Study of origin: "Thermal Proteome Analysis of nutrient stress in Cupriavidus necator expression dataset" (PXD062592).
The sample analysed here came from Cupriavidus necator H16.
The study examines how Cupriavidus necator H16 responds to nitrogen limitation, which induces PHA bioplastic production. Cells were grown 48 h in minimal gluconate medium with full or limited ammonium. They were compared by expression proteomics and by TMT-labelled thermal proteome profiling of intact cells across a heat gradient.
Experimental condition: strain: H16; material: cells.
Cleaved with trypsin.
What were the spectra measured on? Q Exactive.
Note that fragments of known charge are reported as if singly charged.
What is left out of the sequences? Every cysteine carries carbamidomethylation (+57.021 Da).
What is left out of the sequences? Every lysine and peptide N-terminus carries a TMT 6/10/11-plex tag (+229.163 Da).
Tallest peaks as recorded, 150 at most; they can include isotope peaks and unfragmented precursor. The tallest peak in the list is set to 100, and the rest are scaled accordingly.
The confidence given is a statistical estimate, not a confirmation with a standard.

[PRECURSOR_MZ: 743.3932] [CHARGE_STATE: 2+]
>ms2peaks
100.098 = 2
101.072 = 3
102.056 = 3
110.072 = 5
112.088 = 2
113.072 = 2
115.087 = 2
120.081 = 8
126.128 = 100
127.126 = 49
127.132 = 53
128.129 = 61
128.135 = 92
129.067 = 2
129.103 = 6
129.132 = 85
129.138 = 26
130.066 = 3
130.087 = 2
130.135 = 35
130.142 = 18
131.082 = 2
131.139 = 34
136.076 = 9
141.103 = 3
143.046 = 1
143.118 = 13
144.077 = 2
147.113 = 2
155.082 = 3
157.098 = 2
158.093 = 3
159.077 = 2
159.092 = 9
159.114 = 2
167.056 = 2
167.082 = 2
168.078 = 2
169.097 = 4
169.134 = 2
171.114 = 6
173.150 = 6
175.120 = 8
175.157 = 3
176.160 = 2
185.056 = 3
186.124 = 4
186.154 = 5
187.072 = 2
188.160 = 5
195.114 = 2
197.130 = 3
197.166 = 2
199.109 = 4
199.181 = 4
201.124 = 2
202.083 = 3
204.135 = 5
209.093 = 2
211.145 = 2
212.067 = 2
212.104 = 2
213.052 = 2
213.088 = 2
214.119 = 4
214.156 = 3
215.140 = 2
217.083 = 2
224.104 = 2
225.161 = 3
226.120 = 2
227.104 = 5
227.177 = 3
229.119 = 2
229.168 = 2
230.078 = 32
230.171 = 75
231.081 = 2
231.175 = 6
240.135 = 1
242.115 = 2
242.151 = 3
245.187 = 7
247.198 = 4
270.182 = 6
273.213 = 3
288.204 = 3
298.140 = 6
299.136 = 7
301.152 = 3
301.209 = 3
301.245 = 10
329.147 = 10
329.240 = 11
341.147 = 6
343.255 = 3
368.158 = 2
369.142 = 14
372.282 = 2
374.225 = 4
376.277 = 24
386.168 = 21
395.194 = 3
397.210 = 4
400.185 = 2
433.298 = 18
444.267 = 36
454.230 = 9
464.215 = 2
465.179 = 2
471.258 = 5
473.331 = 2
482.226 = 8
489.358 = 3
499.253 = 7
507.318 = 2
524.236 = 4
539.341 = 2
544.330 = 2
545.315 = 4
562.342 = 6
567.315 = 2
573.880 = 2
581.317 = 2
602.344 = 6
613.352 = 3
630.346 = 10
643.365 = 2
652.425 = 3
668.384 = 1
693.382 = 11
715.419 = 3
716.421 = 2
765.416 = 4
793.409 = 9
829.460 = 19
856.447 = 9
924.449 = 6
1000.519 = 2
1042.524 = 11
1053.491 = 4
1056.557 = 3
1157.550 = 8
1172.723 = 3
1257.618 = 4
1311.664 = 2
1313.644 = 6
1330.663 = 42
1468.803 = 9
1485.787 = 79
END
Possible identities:
1. VDWYMEGK: confident, 99%
Mods: only the fixed ones
Precursor mass error: -1.4 ppm
Bonds covered: 7 of 7
Observed mass: 1484.772 Da
Residues the ladder does not order: none
Peak annotations: 102.056: immonium E, 126.128: tag reporter, 127.126: tag reporter, 127.132: tag reporter, 128.129: tag reporter, 128.135: tag reporter, 129.132: tag reporter, 129.138: tag reporter, 130.135: tag reporter, 130.142: tag reporter, 131.139: tag reporter, 136.076: immonium Y, 159.092: immonium W, 230.171: intact tag, 231.175: intact tag 13C, 301.245: a1, 329.240: b1, 376.277: y1, 433.298: y2, 444.267: b2, 465.179: DWY internal, 544.330: y3-H2O, 545.315: y3-NH3, 562.342: y3, 630.346: b3, 693.382: y4, 765.416: a4, 793.409: b4, 856.447: y5, 924.449: b5, 1042.524: y6, 1053.491: b6, 1157.550: y7, 1485.787: prec